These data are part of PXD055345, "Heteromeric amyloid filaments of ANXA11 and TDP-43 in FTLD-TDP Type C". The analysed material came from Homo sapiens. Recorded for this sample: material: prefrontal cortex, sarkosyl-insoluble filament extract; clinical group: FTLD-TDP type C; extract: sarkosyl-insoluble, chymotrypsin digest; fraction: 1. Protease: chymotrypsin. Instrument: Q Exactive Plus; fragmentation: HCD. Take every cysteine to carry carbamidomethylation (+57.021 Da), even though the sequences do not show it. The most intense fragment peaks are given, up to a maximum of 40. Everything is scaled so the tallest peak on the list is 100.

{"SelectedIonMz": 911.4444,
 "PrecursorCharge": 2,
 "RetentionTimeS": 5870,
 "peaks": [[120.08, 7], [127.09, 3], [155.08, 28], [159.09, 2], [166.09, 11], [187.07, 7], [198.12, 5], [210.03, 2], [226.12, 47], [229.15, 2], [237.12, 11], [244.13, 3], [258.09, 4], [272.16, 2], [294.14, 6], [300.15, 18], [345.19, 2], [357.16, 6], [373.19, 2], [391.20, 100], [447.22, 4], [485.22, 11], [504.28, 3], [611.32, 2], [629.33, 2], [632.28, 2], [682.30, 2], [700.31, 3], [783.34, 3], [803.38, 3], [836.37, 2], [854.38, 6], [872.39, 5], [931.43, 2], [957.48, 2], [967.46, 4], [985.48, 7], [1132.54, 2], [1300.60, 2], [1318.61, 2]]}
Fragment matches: 120.08 Imm-F; 127.09 int. PG-CO; 155.08 int. PG; 166.09 y1; 187.07 b2; 226.12 int. PGA; 237.12 y2; 258.09 int. PC; 272.16 a3; 294.14 y3; 300.15 b3; 357.16 int. PCV; 373.19 y4-H2O; 391.20 y4; 447.22 b4; 485.22 int. PCVQ; 504.28 y5; 803.38 b7; 931.43 b8; 1300.60 b13-H2O; 1318.61 b13
Best candidate: DALFPCVQGGTTAIPGAF (prob. 0.99)
Modified residues: only the fixed ones | Calculated monoisotopic mass: 1820.8767 Da | Mass error: -1.4 ppm | Matched intensity: 83% | Backbone bonds with an ion: 10 of 17 | Protein: V-type proton ATPase catalytic subunit A (ATP6V1A, P38606) | Protein positions: 235-252 | Precursor neutral mass: 1820.874 Da | Order taken from the database: D1-A2, P5-V7, G9-A13